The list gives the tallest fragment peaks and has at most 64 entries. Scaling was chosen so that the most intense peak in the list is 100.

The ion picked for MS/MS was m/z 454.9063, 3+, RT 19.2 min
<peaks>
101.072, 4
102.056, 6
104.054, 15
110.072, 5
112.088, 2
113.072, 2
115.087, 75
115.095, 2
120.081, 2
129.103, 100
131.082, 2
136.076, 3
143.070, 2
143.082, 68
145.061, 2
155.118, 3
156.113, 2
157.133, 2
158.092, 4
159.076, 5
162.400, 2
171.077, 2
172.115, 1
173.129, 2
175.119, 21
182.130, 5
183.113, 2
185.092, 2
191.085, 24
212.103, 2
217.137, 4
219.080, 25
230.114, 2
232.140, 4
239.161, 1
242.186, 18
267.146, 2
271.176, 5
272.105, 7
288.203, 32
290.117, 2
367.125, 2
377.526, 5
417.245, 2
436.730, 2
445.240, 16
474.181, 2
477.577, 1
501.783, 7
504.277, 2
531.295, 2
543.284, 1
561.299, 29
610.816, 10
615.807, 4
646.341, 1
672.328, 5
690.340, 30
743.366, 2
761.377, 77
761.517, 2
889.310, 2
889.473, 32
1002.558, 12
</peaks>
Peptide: AASMLKAEGSEIR (prob. 0.99)
Mods: none | Molecular formula: C56H99N17O20S | Calculated monoisotopic mass: 1361.6973 Da | Precursor error: -0.2 ppm | Bonds covered: 12 of 12 | From protein: Protein disulfide-isomerase (p4hb, A0A1S3PX04) | Position in protein: 64-76 | Neutral mass: 1361.697 Da | Order taken from the database: none
Marked peaks: 102.056 [immonium E]; 104.054 [immonium M]; 112.088 [immonium R-NH3]; 115.087 [a2]; 131.082 [int(AS-CO)]; 143.082 [b2]; 145.061 [int(GS)]; 158.092 [y1-NH3]; 159.076 [int(AS)]; 175.119 [y1]; 191.085 [int(SM-CO)]; 212.103 [b3-H2O]; 219.080 [int(SM)]; 230.114 [b3]; 242.186 [int(LK)]; 271.176 [y2-NH3]; 272.105 [int(ASM-H2O)]; 288.203 [y2]; 290.117 [int(ASM)]; 417.245 [y3]; 436.730 [y8-NH3(2+)]; 445.240 [y8(2+)]; 501.783 [y9(2+)]; 504.277 [y4]; 543.284 [y5-H2O]; 561.299 [y5]; 610.816 [y11(2+)]; 646.341 [y12(2+)]; 672.328 [y6-H2O]; 690.340 [y6]; 743.366 [y7-H2O]; 761.377 [y7]; 889.473 [y8]; 1002.558 [y9]

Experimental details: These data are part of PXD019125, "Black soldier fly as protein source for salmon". The origin of the sample is Salmo salar. Sample details: material: skin mucus; time: 7 weeks of feeding. Protease: trypsin. Instrument and fragmentation method: Q Exactive, HCD.